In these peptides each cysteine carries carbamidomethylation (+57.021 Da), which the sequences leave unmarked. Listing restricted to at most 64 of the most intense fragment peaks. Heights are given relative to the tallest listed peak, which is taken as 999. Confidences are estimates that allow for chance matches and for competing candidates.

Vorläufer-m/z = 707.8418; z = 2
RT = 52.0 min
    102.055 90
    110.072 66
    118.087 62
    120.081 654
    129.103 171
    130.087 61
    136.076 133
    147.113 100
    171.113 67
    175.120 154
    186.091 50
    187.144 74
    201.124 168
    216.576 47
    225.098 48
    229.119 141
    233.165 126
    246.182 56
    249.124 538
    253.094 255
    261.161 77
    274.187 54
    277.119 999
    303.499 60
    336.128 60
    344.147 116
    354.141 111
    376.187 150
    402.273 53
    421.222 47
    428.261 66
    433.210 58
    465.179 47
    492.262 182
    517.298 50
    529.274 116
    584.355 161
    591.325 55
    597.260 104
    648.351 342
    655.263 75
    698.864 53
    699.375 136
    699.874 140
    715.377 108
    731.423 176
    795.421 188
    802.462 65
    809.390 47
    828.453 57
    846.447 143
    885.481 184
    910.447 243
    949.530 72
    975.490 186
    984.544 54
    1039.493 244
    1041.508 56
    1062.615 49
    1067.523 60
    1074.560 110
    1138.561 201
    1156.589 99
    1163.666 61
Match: FEVEDFGVAM(ox)VR
ID confidence: 0.99
Other possibilities: none
Modifications: oxidation on M10
Error: +6.5 ppm
Order not shown by the fragments: F1-E2
Peak identities: 102.06 = immonium E, 120.08 = immonium F, 171.11 = int(VA), 175.12 = y1, 201.12 = int(EV-CO), 229.12 = int(EV), 249.12 = a2, 274.19 = y2, 277.12 = b2, 344.15 = int(VED), 376.19 = b3, 421.22 = y3, 428.26 = y4-CH4SO, 492.26 = y4, 584.36 = y6-CH4SO, 591.33 = y5, 648.35 = y6, 731.42 = y7-CH4SO, 795.42 = y7, 846.45 = y8-CH4SO, 910.45 = y8, 975.49 = y9-CH4SO, 1039.49 = y9, 1074.56 = y10-CH4SO, 1138.56 = y10

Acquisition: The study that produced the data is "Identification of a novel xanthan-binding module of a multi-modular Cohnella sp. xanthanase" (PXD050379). Sample from Cohnella sp. Experimental condition: strain: 56 VKM B-36720; genome: JAZDQE000000000; material: culture supernatant (secretome); extract: in-gel tryptic digest. Digestion of the proteins employed trypsin. Acquisition: HCD on Q Exactive HF.